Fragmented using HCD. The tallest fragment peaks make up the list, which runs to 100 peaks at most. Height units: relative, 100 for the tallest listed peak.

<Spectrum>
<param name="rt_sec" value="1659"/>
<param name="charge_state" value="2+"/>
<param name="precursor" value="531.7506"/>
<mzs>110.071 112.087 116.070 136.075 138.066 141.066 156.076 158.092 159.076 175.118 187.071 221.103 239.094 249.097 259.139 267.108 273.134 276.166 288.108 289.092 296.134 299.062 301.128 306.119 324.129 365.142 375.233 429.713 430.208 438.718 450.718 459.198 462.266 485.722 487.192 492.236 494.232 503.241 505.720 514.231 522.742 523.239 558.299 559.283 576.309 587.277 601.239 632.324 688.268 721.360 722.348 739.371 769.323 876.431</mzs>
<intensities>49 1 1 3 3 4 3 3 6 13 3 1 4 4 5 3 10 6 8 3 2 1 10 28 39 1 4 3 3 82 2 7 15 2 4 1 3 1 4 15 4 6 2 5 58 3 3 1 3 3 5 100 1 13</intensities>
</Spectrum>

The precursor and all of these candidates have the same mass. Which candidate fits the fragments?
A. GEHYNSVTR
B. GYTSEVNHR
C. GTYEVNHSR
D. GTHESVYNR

Choice A, GEHYNSVTR. A count of matched b and y ions gives 14 for A, 2 for B, 3 for C and 4 for D.

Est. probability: 0.99
Fragment ions: 110.071 -> imm. H, 112.087 -> imm. R-NH3, 136.075 -> imm. Y, 158.092 -> y1-NH3, 159.076 -> a2, 175.118 -> y1, 187.071 -> b2, 249.097 -> internal EH-H2O, 259.139 -> y2-NH3, 267.108 -> internal EH, 273.134 -> internal HY-CO, 276.166 -> y2, 296.134 -> a3, 301.128 -> internal HY, 306.119 -> b3-H2O, 324.129 -> b3, 365.142 -> internal YNS, 375.233 -> y3, 429.713 -> y7-H2O²⁺, 430.208 -> y7-NH3²⁺, 438.718 -> y7²⁺, 459.198 -> a4, 462.266 -> y4, 487.192 -> b4, 494.232 -> y8-H2O²⁺, 503.241 -> y8²⁺, 522.742 -> parent-H2O²⁺, 523.239 -> parent-NH3²⁺, 558.299 -> y5-H2O, 559.283 -> y5-NH3, 576.309 -> y5, 601.239 -> b5, 688.268 -> b6, 721.360 -> y6-H2O, 722.348 -> y6-NH3, 739.371 -> y6, 769.323 -> b7-H2O, 876.431 -> y7